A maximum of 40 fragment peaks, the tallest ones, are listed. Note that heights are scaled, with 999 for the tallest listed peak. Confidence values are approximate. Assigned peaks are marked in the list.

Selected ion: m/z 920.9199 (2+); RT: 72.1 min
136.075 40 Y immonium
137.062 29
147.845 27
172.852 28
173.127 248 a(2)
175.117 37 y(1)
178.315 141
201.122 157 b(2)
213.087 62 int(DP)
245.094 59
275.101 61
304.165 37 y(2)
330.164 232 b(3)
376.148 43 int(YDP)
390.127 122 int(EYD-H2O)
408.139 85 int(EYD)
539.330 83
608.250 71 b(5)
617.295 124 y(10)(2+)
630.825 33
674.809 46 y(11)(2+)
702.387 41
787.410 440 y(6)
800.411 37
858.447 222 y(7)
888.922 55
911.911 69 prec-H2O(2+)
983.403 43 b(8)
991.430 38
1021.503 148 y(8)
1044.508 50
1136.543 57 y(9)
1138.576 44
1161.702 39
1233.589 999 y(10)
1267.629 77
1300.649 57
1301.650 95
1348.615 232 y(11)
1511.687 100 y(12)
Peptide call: SIEYDPDYAPSWLER (high, 99%)
Modified residues: none
Calculated mass: 1839.8315 Da
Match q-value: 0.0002
Precursor neutral mass: 1839.825 Da
Order taken from the database: S1-I2, P10-L13

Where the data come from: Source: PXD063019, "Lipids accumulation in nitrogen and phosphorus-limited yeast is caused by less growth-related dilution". Species listed for the study: Yarrowia lipolytica and Rhodotorula toruloides. Experimental condition: strain: IFO0880; material: cells; method: label-free data-dependent acquisition, Orbitrap Fusion Lumos. Digestion protease: trypsin. These are HCD spectra.